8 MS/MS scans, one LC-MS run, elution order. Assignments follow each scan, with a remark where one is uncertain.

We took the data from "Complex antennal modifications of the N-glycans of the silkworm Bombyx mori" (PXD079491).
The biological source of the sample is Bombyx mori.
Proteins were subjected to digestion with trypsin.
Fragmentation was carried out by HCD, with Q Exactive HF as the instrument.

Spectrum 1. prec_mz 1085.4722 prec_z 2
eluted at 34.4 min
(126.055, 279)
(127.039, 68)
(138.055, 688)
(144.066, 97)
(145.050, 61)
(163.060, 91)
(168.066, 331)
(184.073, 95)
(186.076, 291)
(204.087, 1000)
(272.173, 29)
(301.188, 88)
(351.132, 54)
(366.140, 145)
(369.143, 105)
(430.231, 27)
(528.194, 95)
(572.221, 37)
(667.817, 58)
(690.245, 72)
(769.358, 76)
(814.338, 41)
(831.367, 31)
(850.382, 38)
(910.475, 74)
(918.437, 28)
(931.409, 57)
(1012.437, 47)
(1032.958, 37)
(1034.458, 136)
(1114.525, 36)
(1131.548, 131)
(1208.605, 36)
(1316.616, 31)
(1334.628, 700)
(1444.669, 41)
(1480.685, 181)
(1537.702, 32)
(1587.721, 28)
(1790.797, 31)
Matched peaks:
301.19,y3
430.23,y4
918.44,y8
831.37,b7
572.22,b5-NH3
814.34,b7-NH3
138.06,oxonium HexNAc fragment
144.07,oxonium HexNAc fragment
168.07,oxonium HexNAc-2H2O
186.08,oxonium HexNAc-H2O
204.09,oxonium HexNAc
366.14,oxonium HexHexNAc
528.19,oxonium Hex2HexNAc
667.82,Y1^2+
769.36,Y2^2+
850.38,Y3^2+
931.41,Y4^2+
1012.44,Y5^2+
1131.55,Y0
1334.63,Y1
1480.69,Y1+Fuc
1537.70,Y2
Candidate peptides:
#1 VNNTC[Carbamidomethyl]IEPGK with an N-glycan of about 1038 Da, composition not settled	90%

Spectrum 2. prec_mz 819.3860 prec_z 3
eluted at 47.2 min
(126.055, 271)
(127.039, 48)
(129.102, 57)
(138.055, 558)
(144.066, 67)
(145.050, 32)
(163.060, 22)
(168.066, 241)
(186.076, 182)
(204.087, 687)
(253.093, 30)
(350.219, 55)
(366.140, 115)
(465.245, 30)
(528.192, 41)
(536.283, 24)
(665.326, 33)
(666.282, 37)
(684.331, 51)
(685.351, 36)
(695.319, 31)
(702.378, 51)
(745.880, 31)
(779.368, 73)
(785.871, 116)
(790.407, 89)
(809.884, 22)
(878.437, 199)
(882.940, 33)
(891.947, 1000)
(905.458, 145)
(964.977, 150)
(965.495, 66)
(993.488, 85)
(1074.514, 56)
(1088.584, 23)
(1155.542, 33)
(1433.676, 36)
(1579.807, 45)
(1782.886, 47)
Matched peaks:
702.38,y7
684.33,y13^2+
350.22,b3
465.25,b4
536.28,b5
665.33,b6
779.37,b7
878.44,b8
1088.58,b10
129.10,y1-H2O
685.35,y7-NH3
138.06,oxonium HexNAc fragment
144.07,oxonium HexNAc fragment
168.07,oxonium HexNAc-2H2O
186.08,oxonium HexNAc-H2O
204.09,oxonium HexNAc
366.14,oxonium HexHexNAc
528.19,oxonium Hex2HexNAc
790.41,Y0^2+
891.95,Y1^2+
964.98,Y1+Fuc^2+
993.49,Y2^2+
1074.51,Y3^2+
1155.54,Y4^2+
1579.81,Y0
1782.89,Y1
253.09,internal-HD
Candidate peptides:
#1 IVHDAENVPIGSSN[Glycan:HexNAc2Hex2Fuc1]K	90%

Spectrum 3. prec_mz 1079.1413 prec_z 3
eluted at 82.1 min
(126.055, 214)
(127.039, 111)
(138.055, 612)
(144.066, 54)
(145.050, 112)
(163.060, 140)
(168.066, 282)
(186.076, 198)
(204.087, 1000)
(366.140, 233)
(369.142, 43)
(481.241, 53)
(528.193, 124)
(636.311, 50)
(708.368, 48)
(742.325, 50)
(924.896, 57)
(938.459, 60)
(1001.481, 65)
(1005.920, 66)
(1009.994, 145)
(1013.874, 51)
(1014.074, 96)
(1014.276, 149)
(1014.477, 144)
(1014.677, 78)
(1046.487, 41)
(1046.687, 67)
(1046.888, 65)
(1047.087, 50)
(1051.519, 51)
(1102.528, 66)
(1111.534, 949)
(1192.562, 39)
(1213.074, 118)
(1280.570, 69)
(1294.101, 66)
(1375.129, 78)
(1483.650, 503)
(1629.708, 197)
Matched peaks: -
Candidate peptides: not identified

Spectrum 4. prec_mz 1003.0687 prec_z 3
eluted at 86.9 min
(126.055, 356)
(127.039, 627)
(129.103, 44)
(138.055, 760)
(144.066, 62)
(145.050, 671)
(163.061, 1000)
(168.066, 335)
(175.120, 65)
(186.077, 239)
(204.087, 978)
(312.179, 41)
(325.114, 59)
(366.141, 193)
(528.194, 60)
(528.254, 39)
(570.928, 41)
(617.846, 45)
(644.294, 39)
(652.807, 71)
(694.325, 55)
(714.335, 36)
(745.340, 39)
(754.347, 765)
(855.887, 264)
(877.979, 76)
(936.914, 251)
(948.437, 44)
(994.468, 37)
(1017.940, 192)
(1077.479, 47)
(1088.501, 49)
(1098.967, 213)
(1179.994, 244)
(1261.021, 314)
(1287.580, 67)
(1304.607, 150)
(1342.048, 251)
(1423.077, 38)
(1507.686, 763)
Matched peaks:
175.12,y1
312.18,y2
528.25,y4
714.34,y5
948.44,y7
1077.48,y8
138.06,oxonium HexNAc fragment
144.07,oxonium HexNAc fragment
168.07,oxonium HexNAc-2H2O
186.08,oxonium HexNAc-H2O
204.09,oxonium HexNAc
366.14,oxonium HexHexNAc
528.19,oxonium Hex2HexNAc
570.93,Y2^3+
652.81,Y0^2+
754.35,Y1^2+
855.89,Y2^2+
936.91,Y3^2+
1017.94,Y4^2+
1098.97,Y5^2+
1304.61,Y0
1507.69,Y1
Candidate peptides:
#1 LN[Glycan:HexNAc2Hex8]ESFWSEHR	90%

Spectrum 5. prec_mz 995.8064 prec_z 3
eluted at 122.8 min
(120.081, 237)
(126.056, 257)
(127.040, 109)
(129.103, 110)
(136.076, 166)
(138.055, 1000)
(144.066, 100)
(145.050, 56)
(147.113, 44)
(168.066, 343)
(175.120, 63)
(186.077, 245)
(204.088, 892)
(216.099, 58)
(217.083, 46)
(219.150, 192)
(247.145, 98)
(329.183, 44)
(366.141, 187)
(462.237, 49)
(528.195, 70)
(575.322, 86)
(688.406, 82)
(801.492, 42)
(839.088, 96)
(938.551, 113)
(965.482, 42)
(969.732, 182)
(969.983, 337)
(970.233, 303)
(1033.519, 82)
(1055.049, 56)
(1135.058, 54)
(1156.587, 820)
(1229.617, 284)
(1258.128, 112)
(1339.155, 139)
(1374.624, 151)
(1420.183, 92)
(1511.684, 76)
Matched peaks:
175.12,y1
247.15,b2
462.24,b4
575.32,b5
688.41,b6
801.49,b7
938.55,b8
219.15,a2
138.06,oxonium HexNAc fragment
144.07,oxonium HexNAc fragment
168.07,oxonium HexNAc-2H2O
186.08,oxonium HexNAc-H2O
204.09,oxonium HexNAc
366.14,oxonium HexHexNAc
528.20,oxonium Hex2HexNAc
839.09,Y2^3+
1055.05,Y0^2+
1156.59,Y1^2+
1229.62,Y1+Fuc^2+
1258.13,Y2^2+
1339.16,Y3^2+
1420.18,Y4^2+
216.10,internal-SQ
329.18,internal-SQI
120.08,Imm-F
136.08,Imm-Y
Candidate peptides:
#1 FVSQIIIHPEYN[Glycan:HexNAc2Hex2Fuc1]ASTFSR	90%

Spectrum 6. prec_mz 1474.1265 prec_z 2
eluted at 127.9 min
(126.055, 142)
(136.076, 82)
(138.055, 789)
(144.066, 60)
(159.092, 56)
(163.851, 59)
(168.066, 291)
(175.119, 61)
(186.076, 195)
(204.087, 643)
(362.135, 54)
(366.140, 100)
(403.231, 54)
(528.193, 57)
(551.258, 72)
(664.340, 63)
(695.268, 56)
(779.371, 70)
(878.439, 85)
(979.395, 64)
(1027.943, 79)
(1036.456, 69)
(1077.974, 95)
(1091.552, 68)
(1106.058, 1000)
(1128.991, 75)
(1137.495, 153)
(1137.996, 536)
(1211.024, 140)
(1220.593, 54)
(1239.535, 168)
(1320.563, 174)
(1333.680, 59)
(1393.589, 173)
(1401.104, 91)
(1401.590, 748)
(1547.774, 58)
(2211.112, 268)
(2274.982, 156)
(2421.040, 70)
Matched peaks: -
Candidate peptides: no confident match

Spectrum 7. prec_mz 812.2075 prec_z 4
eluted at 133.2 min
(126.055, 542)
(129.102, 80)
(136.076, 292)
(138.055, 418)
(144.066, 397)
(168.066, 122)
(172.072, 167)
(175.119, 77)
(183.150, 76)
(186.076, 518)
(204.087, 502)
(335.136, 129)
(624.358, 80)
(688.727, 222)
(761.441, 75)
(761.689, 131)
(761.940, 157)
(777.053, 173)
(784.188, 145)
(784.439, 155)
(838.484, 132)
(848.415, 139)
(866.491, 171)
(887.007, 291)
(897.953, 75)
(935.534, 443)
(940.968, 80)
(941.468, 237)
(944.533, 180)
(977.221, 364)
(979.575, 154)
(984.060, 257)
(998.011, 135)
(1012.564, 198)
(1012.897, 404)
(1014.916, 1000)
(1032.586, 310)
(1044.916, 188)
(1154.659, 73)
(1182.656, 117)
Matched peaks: -
Candidate peptides: unknown

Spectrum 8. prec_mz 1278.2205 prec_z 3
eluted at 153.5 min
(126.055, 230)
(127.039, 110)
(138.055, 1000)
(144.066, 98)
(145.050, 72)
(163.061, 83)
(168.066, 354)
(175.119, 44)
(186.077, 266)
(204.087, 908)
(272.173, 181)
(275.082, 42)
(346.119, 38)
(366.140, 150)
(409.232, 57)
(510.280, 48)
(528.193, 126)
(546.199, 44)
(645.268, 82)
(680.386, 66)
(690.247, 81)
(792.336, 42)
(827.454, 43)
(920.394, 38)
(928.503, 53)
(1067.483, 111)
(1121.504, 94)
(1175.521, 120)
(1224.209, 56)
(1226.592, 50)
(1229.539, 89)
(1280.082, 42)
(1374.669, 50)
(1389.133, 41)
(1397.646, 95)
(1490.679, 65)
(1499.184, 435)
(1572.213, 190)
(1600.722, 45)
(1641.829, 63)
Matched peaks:
175.12,y1
272.17,y2
409.23,y3
510.28,y4
680.39,y6
827.45,y7
928.50,y8
275.08,b3
346.12,b4
546.20,b6
645.27,b7
792.34,b8
920.39,b9
138.06,oxonium HexNAc fragment
144.07,oxonium HexNAc fragment
168.07,oxonium HexNAc-2H2O
186.08,oxonium HexNAc-H2O
204.09,oxonium HexNAc
366.14,oxonium HexHexNAc
528.19,oxonium Hex2HexNAc
1067.48,Y2^3+
1121.50,Y3^3+
1175.52,Y4^3+
1229.54,Y5^3+
1397.65,Y0^2+
1499.18,Y1^2+
1572.21,Y1+Fuc^2+
1600.72,Y2^2+
Candidate peptides:
#1 GC[Carbamidomethyl]GAAEVFQFEC[Carbamidomethyl]PAVN[Glycan:HexNAc2Hex3Fuc1]ETFGLTHPR	90%